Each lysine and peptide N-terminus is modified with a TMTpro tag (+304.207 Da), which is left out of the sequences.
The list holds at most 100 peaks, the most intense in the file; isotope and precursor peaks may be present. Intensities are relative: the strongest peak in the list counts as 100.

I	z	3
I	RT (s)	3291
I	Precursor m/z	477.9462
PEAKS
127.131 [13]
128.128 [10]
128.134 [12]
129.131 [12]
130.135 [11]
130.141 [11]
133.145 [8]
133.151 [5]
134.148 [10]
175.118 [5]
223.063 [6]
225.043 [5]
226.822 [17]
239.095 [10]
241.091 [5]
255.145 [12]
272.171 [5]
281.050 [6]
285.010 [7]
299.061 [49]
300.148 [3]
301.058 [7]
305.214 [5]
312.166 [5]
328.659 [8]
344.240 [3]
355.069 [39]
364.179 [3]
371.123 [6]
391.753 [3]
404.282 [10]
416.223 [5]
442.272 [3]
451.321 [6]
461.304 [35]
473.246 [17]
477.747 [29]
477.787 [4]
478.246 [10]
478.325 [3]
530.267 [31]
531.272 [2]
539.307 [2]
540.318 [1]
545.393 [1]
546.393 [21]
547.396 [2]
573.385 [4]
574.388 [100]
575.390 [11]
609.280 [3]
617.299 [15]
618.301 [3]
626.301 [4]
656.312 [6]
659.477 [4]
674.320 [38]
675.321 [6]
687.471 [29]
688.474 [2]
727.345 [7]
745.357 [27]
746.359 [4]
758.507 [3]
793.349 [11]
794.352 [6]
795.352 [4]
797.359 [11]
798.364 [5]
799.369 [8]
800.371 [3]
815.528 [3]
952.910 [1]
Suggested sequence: VGLIAGSGGGSPR (very strong, 99%)
Mods: only the fixed ones | Chemical formula: C55[13C]7H107N17[15N]2O19 | Calculated mass: 1430.8166 Da | Error: +0.1 ppm | Bond coverage: 11 of 12 | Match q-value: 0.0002
Ion assignments:
  127.131 tag reporter
  128.128 tag reporter
  128.134 tag reporter
  129.131 tag reporter
  130.135 tag reporter
  130.141 tag reporter
  133.145 tag reporter
  133.151 tag reporter
  134.148 tag reporter
  175.118 y1
  255.145 y2-NH3
  272.171 y2
  300.148 y7-H2O++
  305.214 cleaved tag
  328.659 y8-H2O++
  364.179 y9-H2O++
  404.282 b1
  416.223 y4
  461.304 b2
  473.246 y5
  530.267 y6
  531.272 y6 isotope
  546.393 a3
  547.396 a3 isotope
  574.388 b3
  575.390 b3 isotope
  617.299 y7
  618.301 y7 isotope
  656.312 y8-H2O
  659.477 a4
  674.320 y8
  675.321 y8 isotope
  687.471 b4
  688.474 b4 isotope
  727.345 y9-H2O
  745.357 y9
  746.359 y9 isotope
  758.507 b5
  815.528 b6

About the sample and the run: The protease here was trypsin. For these measurements the instrument was Orbitrap Fusion Lumos.